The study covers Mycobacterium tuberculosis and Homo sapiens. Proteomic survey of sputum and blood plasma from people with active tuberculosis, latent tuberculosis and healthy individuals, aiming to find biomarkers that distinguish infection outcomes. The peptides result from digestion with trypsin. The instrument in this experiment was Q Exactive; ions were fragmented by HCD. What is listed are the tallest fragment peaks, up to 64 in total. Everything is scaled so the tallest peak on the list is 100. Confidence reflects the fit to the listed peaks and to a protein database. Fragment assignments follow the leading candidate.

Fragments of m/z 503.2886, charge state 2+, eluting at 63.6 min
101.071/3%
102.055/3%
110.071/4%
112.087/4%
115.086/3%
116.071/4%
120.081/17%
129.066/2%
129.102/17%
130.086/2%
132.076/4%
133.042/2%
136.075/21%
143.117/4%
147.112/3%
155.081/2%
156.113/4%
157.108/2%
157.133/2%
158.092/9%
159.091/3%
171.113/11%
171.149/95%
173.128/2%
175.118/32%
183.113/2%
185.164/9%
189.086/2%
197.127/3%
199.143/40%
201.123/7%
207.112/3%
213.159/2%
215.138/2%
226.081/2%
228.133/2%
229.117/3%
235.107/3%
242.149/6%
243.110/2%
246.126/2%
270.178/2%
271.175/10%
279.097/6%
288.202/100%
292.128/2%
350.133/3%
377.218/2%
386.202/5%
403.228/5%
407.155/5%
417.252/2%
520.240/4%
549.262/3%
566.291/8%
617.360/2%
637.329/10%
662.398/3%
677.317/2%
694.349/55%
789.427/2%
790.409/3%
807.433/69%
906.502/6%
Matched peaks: 175.118 y1 +R; 288.202 y2 +L; 403.228 y3 +D; 566.291 y4 +Y; 637.329 y5 +A; 694.349 y6 +G; 807.433 y7 +L; 906.502 y8 +V; 199.143 b2 +VV; 157.108 y1-H2O; 158.092 y1-NH3; 271.175 y2-NH3; 386.202 y3-NH3; 549.262 y4-NH3; 677.317 y6-NH3; 789.427 y7-H2O; 790.409 y7-NH3; 171.149 a2; 101.071 int. GA-CO; 129.066 int. GA; 143.117 int. LG-CO; 171.113 int. LG; 185.164 int. VL-CO; 201.123 int. DL-CO; 207.112 int. AY-CO; 213.159 int. VL; 229.117 int. DL; 235.107 int. AY; 242.149 int. LGA; 270.178 int. VLG; 279.097 int. YD; 292.128 int. GAY; 350.133 int. AYD; 407.155 int. GAYD; 112.087 imm. R-NH3; 136.075 imm. Y
Shortlist:
1. VVLGAYDLR (0.99)
PTMs: none | Error: -2.8 ppm | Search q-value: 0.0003 | Source protein: Azurocidin (AZU1, P20160) | Protein positions: 79-87 | Termini: one end was not made by the enzyme | Residues the ladder does not order: none